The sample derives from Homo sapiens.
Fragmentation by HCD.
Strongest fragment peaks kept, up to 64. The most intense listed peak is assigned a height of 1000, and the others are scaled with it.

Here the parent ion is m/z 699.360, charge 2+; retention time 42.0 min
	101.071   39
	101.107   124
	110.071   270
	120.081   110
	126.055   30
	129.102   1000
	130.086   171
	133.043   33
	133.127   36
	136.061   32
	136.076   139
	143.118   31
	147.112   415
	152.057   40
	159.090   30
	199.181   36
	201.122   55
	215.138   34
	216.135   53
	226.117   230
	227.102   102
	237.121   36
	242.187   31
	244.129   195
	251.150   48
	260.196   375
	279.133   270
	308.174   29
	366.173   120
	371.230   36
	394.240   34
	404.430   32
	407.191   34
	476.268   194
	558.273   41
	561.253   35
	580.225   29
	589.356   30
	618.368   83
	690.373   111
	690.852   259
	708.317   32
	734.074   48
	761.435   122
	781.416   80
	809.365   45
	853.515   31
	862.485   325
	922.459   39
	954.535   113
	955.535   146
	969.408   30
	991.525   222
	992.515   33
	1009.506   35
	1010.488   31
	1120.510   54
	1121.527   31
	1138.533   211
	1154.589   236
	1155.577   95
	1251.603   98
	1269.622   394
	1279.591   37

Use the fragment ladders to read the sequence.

Given a precursor m/z of 699.360 and a charge of 2+, the neutral mass equals 1396.705 Da.

y fragments, read from the C-terminus, starting with one water and one proton (19.018):
y1 147.112: +128.094 = K
y2 260.196: +113.084 = L/I
y4 476.268: +216.072 = perhaps D + T, or E + S (order unknown)
y5 589.356: +113.088 = L/I
y7 761.435: +172.079 = perhaps A + T (order unknown)
y8 862.485: +101.050 = T
y9 991.525: +129.040 = E
y10 1154.589: +163.064 = Y
y11 1269.622: +115.033 = D
Interval from the last y ion to the full peptide (MH+): 128.09 = K

b ladder, read from the N-terminal end, beginning with a proton (1.007):
b2 244.129: +243.122 = perhaps D + K, or R + S (order unknown)
b3 407.191: +163.062 = Y
b? 708.317: +301.126 = perhaps D + W (order unknown)
b? 809.365: +101.048 = T
b? 922.459: +113.094 = L/I
b? 1138.533: +216.074 = perhaps D + T, or E + S (order unknown)
b? 1251.603: +113.070 = L/I
The last b ion falls 128.10 short of MH+ minus water, which corresponds to K

b 708.317 plus y 761.435 differs from the neutral mass plus two protons by 71.03 = A

Partial sequence: KDYETATL{216.074}LK. Each L may be isoleucine.

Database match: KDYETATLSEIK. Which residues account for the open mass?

216.074: SE, 216.075 by calculation
Whole peptide: calculated 1396.709 Da, measured 1396.705.

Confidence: 0.99
Labelled peaks: y1-H2O 129.102 | y1 147.112 | y11 1269.622 | y2 260.196 | y8 862.485 | precursor-NH3++ 690.852 | y10 1154.589 | b2-H2O 226.117 | y9 991.525 | b10 1138.533 | b2 244.129 | y4 476.268 | y1-NH3 130.086 | imm(Y) 136.076 | a1 101.107 | y7 761.435 | b2-NH3 227.102 | b11 1251.603 | int. LS 201.122 | b10-H2O 1120.510 | a2 216.135 | b7 809.365 | b8 922.459 | y3-H2O 371.230 | b10-NH3++ 561.253 | int. TL 215.138 | b3 407.191 | b6 708.317 | y2-H2O 242.187 | y5 589.356